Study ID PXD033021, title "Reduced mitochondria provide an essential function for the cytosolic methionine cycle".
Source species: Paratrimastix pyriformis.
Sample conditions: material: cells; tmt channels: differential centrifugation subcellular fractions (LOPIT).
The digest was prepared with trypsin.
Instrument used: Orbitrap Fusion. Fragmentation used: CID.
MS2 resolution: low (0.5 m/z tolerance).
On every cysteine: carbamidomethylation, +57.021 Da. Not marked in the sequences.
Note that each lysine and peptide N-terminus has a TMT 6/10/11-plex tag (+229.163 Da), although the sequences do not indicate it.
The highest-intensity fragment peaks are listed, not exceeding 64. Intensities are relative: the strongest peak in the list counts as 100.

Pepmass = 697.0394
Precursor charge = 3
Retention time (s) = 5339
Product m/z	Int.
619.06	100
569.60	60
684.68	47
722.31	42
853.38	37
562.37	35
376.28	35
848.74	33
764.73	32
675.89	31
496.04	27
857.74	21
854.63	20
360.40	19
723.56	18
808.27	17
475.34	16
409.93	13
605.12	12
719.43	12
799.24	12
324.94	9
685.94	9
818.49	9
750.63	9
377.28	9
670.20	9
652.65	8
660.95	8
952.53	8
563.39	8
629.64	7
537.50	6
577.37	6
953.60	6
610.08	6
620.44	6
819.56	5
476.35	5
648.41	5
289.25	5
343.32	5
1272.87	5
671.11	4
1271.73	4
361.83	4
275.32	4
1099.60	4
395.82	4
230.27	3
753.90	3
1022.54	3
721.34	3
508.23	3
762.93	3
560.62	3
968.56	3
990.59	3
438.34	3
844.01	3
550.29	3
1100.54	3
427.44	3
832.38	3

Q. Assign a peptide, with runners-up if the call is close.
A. LPHAAVGDM(+15.99)VMCSVK
Probability: 99%
Alternative assignments: -

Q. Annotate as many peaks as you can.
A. 619.06 = b10²⁺ | 569.60 = b9²⁺ | 684.68 = b11²⁺ | 722.31 = y4 | 853.38 = y5 | 562.37 = y3 | 376.28 = y1 | 764.73 = b12²⁺ | 496.04 = b8²⁺ | 857.74 = b14²⁺ | 360.40 = b5²⁺ | 808.27 = b13²⁺ | 475.34 = y2 | 409.93 = b6²⁺ | 719.43 = b5 | 324.94 = b4²⁺ | 685.94 = y10²⁺ | 818.49 = b6 | 377.28 = y1 isotope | 952.53 = y6 | 563.39 = y3 isotope | 577.37 = b3 | 953.60 = y6 isotope | 620.44 = a4 | 819.56 = b6 isotope | 476.35 = y2 isotope | 648.41 = b4 | 289.25 = b3²⁺ | 343.32 = b1 | 1271.73 = y9 | 361.83 = y4²⁺ | 1099.60 = y7 | 721.34 = y11²⁺ | 990.59 = b8 | 438.34 = b7²⁺ | 550.29 = y7²⁺ | 1100.54 = y7 isotope